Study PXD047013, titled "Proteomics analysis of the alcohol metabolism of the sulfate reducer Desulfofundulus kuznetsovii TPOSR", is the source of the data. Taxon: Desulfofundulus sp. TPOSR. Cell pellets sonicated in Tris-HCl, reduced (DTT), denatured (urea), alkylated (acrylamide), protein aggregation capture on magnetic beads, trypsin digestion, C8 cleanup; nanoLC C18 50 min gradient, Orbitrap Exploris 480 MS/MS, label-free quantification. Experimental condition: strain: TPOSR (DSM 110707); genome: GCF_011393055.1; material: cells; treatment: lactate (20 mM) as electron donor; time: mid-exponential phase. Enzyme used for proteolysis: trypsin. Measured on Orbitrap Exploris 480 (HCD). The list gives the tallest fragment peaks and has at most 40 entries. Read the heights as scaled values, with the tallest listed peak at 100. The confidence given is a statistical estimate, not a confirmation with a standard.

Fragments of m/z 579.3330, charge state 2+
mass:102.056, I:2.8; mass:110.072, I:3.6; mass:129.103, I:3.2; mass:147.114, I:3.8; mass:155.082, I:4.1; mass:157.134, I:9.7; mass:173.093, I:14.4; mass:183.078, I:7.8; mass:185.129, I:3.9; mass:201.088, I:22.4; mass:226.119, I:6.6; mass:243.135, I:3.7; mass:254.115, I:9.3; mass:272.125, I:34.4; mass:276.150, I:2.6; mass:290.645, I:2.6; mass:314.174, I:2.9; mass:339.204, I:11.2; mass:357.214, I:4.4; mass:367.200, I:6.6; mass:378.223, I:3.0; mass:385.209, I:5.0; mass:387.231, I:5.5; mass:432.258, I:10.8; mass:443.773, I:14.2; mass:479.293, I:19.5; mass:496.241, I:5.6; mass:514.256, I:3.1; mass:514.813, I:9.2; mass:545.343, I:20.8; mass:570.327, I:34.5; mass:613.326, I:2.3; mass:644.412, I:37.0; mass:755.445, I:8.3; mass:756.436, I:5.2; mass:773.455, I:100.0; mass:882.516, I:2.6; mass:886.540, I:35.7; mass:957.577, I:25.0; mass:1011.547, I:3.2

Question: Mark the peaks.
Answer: y6 773.455, y5 644.412, y7 886.540, precursor-H2O++ 570.327, b3 272.125, y8 957.577, b2 201.088, y4 545.343, y8++ 479.293, a2 173.093, y7++ 443.773, y3 432.258, int AI-CO 157.134, b3-H2O 254.115, y9++ 514.813, y6-H2O 755.445, b2-H2O 183.078, b4-H2O 367.200, b5-H2O 496.241, y6++ 387.231, y6-NH3 756.436, b4 385.209, a4 357.214, int AI 185.129, y1 147.114, int IE 243.135, b9 1011.547, y1-H2O 129.103, b5 514.256, y6-H2O++ 378.223, int AIE 314.174, a1 102.056, b8 882.516, b6 613.326

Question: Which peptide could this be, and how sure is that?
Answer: EAAIEVIREK
Posterior probability: 0.99

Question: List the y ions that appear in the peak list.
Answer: y1, y3, y4, y5, y6, y7, y8 and y9.

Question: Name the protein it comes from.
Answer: Fructose-bisphosphate aldolase, class II (SAMN02745219_02846, A0A1M6KCB1, Desulfofundulus thermosubterraneus), residues 265 to 274.

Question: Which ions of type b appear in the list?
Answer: b2, b3, b4, b5, b6, b8 and b9.

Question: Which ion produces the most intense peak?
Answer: m/z 773.455: y6, the last 6 residues (EVIREK), charge 1+.